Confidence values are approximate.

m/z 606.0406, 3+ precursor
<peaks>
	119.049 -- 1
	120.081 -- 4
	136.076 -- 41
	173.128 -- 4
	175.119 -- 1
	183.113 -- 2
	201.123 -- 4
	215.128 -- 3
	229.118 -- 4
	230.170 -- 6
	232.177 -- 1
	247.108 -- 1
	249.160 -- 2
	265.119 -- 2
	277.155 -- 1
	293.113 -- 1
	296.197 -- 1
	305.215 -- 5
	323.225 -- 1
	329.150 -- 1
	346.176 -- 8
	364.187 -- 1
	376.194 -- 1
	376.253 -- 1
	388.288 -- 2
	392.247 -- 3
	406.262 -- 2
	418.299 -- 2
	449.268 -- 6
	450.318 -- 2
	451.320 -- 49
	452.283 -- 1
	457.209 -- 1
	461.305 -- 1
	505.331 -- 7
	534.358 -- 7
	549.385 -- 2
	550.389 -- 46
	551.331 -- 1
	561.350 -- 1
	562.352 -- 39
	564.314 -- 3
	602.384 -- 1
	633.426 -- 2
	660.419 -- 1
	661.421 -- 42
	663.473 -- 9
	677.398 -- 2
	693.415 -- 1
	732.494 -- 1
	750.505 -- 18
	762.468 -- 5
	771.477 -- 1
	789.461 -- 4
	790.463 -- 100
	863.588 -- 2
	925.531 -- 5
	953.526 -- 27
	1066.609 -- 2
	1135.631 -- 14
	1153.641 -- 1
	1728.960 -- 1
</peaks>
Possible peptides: {"(tmtpro)-SGIVEYLSLVK(tmtpro)": "99%"}
Elemental formula: C72[13C]14H144N14[15N]4O23; Calculated monoisotopic mass: 1815.1003 Da; Precursor error: -0.2 ppm; Intensity explained: 88%; Bonds covered: 10 of 10; Protein: DNA primase small subunit (Prim1, P20664); Protein's organism: Mus musculus; Residues the ladder does not order: none
Marked peaks:
<peaks>
	119.049 -- 1 ?
	120.081 -- 4 ?
	136.076 -- 41 immonium Y
	173.128 -- 4 int. LS-CO
	175.119 -- 1 ?
	183.113 -- 2 int. LS-H2O
	201.123 -- 4 int. LS
	215.128 -- 3 ?
	229.118 -- 4 int. VE
	230.170 -- 6 ?
	232.177 -- 1 ?
	247.108 -- 1 ?
	249.160 -- 2 int. YL-CO
	265.119 -- 2 int. EY-CO
	277.155 -- 1 int. YL
	293.113 -- 1 int. EY
	296.197 -- 1 ?
	305.215 -- 5 cleaved tag
	323.225 -- 1 ?
	329.150 -- 1 ?
	346.176 -- 8 int. YLS-H2O
	364.187 -- 1 int. YLS
	376.194 -- 1 ?
	376.253 -- 1 ?
	388.288 -- 2 ?
	392.247 -- 3 b_1
	406.262 -- 2 ?
	418.299 -- 2 ?
	449.268 -- 6 b_2
	450.318 -- 2 ?
	451.320 -- 49 y_1
	452.283 -- 1 ?
	457.209 -- 1 ?
	461.305 -- 1 ?
	505.331 -- 7 ?
	534.358 -- 7 a_3
	549.385 -- 2 ?
	550.389 -- 46 y_2
	551.331 -- 1 ?
	561.350 -- 1 ?
	562.352 -- 39 b_3
	564.314 -- 3 ?
	602.384 -- 1 ?
	633.426 -- 2 a_4
	660.419 -- 1 ?
	661.421 -- 42 b_4
	663.473 -- 9 y_3
	677.398 -- 2 ?
	693.415 -- 1 ?
	732.494 -- 1 y_4-H2O
	750.505 -- 18 y_4
	762.468 -- 5 a_5
	771.477 -- 1 ?
	789.461 -- 4 ?
	790.463 -- 100 b_5
	863.588 -- 2 y_5
	925.531 -- 5 a_6
	953.526 -- 27 b_6
	1066.609 -- 2 b_7
	1135.631 -- 14 b_8-H2O
	1153.641 -- 1 b_8
	1728.960 -- 1 ?
</peaks>

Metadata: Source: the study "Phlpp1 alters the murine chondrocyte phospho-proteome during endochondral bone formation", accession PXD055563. organism=Mus musculus. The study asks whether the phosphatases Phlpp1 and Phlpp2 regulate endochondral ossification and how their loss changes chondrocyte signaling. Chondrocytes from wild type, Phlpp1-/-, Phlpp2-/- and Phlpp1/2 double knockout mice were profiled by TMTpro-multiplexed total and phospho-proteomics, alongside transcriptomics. Sample details: material: chondrocytes; extract: total protein (unenriched); fraction: 08. The digestion used trypsin. Measurements were performed with Orbitrap Fusion Lumos as the instrument.